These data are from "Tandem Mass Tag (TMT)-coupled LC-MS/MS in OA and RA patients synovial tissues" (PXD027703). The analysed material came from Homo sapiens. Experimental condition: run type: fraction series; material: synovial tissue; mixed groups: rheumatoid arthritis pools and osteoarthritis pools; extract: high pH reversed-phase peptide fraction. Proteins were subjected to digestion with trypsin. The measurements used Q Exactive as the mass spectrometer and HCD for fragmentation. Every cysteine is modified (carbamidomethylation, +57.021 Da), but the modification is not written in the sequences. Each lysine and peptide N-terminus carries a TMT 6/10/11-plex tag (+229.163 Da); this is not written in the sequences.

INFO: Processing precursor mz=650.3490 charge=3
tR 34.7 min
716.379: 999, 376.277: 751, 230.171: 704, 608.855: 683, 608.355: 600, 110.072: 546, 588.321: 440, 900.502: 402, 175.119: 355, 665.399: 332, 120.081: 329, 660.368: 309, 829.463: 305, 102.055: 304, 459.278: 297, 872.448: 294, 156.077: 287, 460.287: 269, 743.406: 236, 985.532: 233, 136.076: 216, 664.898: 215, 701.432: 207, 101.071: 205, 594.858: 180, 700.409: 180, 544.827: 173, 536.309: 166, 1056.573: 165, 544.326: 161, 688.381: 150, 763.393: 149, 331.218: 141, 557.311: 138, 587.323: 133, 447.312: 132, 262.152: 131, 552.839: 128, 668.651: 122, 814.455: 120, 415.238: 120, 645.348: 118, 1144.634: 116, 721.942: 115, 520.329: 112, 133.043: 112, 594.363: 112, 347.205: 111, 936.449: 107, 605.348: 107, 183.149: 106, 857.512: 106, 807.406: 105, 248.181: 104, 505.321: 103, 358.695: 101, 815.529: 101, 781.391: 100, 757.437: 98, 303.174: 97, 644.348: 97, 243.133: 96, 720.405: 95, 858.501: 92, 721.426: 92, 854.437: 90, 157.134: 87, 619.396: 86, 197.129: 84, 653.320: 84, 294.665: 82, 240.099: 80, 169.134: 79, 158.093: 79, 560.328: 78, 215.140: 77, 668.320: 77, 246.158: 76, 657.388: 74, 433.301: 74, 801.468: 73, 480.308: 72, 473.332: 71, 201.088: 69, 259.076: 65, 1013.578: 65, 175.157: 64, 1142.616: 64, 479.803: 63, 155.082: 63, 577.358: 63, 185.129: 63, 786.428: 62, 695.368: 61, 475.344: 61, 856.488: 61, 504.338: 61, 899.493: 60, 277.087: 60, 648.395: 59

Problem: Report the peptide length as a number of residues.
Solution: Residues: 15.

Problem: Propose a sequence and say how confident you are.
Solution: TQEQLALEM[Oxidation]AELTAR - 0.99

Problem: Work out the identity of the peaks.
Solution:
101.07  imm(Q)
102.06  imm(E)
158.09  y_1-NH3+
175.12  y_1+
230.17  tag ion
246.16  y_2+
331.22  b_1+
347.21  y_3+
459.28  b_2+
460.29  y_4+
560.33  a_3+
588.32  b_3+
644.35  p-H2O+++
660.37  y_6+
688.38  a_4+
716.38  b_4+
743.41  y_7-CH4SO+
801.47  a_5+
807.41  y_7+
829.46  b_5+
872.45  y_8-CH4SO+
900.50  b_6+
936.45  y_8+
985.53  y_9-CH4SO+
1013.58  b_7+
1056.57  y_10-CH4SO+

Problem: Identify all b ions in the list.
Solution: b1, b2, b3, b4, b5, b6 and b7.